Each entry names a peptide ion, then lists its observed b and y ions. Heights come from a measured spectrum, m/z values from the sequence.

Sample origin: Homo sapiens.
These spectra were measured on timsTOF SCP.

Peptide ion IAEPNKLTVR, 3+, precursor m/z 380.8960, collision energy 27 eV
375.235 → 100 = y3
414.259 → 93 = y7^2
483.785 → 63 = b9^2
488.319 → 52 = y4
514.298 → 89 = y9^2
525.267 → 44 = b5
616.414 → 68 = y5
730.457 → 67 = y6
827.510 → 94 = y7
966.562 → 70 = b9

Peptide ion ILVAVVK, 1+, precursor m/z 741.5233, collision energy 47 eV
227.175 → 59 = b2
326.244 → 41 = b3
345.250 → 51 = y3
397.281 → 100 = b4
416.287 → 36 = y4
496.349 → 42 = b5
515.355 → 19 = y5
595.418 → 35 = b6
628.439 → 44 = y6

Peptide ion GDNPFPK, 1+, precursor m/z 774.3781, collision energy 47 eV
287.099 → 100 = b3
384.151 → 69 = b4
391.234 → 70 = y3
488.287 → 64 = y4
531.220 → 55 = b5
602.330 → 52 = y5

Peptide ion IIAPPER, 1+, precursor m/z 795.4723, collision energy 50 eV
227.175 → 40 = b2
298.213 → 35 = b3
395.265 → 23 = b4
401.214 → 53 = y3
498.267 → 100 = y4
569.304 → 67 = y5
621.361 → 28 = b6
682.388 → 66 = y6

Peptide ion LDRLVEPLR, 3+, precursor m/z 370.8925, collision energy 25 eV
385.219 → 100 = b3
385.256 → 46 = y3
441.780 → 52 = y7^2
468.779 → 72 = b8^2
498.303 → 42 = b4
499.293 → 51 = y8^2
514.298 → 67 = y4
597.372 → 25 = b5
726.414 → 36 = b6

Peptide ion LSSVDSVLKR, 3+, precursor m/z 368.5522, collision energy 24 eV
303.214 → 51 = y2
416.298 → 77 = y3
452.267 → 67 = y8^2
495.783 → 85 = y9^2
515.366 → 73 = y4
602.398 → 100 = y5
717.425 → 80 = y6
816.494 → 39 = y7